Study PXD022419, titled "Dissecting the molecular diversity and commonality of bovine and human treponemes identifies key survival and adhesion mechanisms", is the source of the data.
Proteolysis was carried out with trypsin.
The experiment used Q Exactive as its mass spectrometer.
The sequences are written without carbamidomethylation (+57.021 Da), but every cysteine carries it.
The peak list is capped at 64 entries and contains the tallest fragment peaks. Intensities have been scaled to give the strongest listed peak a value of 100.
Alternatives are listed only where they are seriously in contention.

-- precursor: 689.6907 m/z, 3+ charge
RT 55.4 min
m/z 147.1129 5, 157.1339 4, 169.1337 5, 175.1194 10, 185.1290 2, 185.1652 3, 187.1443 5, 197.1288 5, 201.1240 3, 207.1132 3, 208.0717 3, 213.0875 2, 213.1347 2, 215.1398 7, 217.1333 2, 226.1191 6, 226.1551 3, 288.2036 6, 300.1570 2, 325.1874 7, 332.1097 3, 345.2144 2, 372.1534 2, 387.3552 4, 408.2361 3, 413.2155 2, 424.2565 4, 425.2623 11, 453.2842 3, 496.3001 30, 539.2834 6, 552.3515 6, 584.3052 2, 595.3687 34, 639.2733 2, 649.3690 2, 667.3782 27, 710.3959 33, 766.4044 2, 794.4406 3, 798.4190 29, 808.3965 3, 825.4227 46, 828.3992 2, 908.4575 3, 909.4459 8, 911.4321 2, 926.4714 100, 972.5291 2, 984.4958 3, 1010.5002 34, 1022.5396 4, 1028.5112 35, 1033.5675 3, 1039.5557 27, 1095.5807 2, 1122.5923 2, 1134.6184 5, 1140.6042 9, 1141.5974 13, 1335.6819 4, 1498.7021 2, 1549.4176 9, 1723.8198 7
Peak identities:
y1 +R: 175.12
y2 +I: 288.20
y3 +H: 425.26
y3^2: 213.13
y4 +A: 496.30
y5 +V: 595.37
y6 +D: 710.40
y7 +D: 825.42
y7^2: 413.22
y8 +T: 926.47
y9 +L: 1039.56
y10 +T: 1140.60
b2 +KP: 226.16
b4 +QV: 453.28
b5 +V: 552.35
b6 +D: 667.38
b7 +M: 798.42
b9 +ET: 1028.51
b10 +L: 1141.60
y3-17: 408.24
y7-17: 808.40
y8-18: 908.46
y10-18: 1122.59
b6-18: 649.37
b6-18^2: 325.19
b8-18: 909.45
b9-18: 1010.50
internal TL-28: 187.14
internal TL-18: 197.13
internal TL: 215.14
internal PQ: 226.12
internal TDD: 332.11
internal PQVV: 424.26
internal PQVVD: 539.28
Proposed peptide: KPQVVDMETLTDDVAHIR
Match probability: 99%
Chemical formula: C88H147N25O30S
Calculated monoisotopic mass: 2066.0466 Da
Precursor error: +1.8 ppm
Bond coverage: 15 of 17
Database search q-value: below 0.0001
Measured neutral mass: 2066.050 Da